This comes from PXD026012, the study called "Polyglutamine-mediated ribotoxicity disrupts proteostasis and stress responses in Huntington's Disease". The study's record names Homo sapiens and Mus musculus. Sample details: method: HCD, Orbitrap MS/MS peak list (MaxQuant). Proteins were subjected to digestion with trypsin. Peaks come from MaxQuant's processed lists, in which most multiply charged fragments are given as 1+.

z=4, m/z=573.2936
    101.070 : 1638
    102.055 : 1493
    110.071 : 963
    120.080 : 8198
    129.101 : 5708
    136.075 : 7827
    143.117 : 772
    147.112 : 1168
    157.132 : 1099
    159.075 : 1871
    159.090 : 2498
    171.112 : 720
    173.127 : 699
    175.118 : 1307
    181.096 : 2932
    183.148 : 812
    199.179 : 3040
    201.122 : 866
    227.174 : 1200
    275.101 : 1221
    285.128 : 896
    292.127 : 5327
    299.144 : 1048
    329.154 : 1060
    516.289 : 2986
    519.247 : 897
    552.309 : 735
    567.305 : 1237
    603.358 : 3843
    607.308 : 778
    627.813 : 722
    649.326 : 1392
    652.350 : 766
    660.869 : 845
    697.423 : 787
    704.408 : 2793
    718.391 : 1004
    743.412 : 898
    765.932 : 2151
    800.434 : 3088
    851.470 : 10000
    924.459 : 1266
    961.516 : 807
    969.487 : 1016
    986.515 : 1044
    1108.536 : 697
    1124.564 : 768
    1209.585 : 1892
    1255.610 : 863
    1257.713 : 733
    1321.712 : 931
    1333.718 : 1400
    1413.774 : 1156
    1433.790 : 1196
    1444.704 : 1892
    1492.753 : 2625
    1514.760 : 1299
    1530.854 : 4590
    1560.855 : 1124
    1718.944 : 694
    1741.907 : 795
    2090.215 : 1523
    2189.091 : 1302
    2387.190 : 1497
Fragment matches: 120.080: F immonium, 129.101: y1-H2O, 1492.753: b13-NH3, 101.070: Q immonium, 102.055: E immonium, 2189.091: y19, 1514.760: y13, 147.112: y1, 627.813: y11++
Sequence: TDGKVFQFLNAKC(cam)ESAFLSK
Reliability: uncertain, 60%
Precursor neutral mass: 2289.145 Da